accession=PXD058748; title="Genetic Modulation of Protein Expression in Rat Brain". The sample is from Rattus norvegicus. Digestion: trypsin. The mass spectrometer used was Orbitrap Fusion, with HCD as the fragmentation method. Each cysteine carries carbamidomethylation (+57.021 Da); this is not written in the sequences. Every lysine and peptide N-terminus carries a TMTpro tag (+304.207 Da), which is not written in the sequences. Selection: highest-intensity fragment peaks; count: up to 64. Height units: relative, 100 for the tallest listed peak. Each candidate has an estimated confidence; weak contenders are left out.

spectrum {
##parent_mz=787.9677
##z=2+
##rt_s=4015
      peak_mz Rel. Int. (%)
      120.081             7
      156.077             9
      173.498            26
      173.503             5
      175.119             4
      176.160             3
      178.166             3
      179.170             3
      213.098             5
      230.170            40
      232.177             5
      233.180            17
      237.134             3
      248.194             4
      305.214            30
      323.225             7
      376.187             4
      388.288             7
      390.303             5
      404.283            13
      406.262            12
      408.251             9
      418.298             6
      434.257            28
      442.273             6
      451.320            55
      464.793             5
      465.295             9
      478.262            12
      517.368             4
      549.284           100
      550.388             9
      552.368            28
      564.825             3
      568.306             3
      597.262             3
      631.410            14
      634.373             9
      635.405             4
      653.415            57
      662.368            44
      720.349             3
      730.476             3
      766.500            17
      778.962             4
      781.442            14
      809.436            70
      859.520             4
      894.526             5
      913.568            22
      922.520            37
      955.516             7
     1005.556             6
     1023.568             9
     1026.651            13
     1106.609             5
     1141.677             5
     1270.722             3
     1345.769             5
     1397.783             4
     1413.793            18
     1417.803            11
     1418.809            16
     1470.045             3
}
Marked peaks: 451.320 [y1] | 552.368 [y2] | 653.415 [y3] | 766.500 [y4] | 913.568 [y5] | 1026.651 [y6] | 1141.677 [y7] | 434.257 [b1] | 549.284 [b2] | 662.368 [b3] | 809.436 [b4] | 922.520 [b5] | 1023.568 [b6] | 635.405 [y3-H2O] | 1005.556 [b6-H2O] | 1106.609 [b7-H2O] | 406.262 [a1] | 634.373 [a3] | 781.442 [a4] | 894.526 [a5] | 778.962 [precursor-H2O^2+] | 376.187 [int DIF] | 120.081 [imm F] | 305.214 [tag ion]
Candidate sequences:
* EDIFLTTK - low
* EDIFITTK - low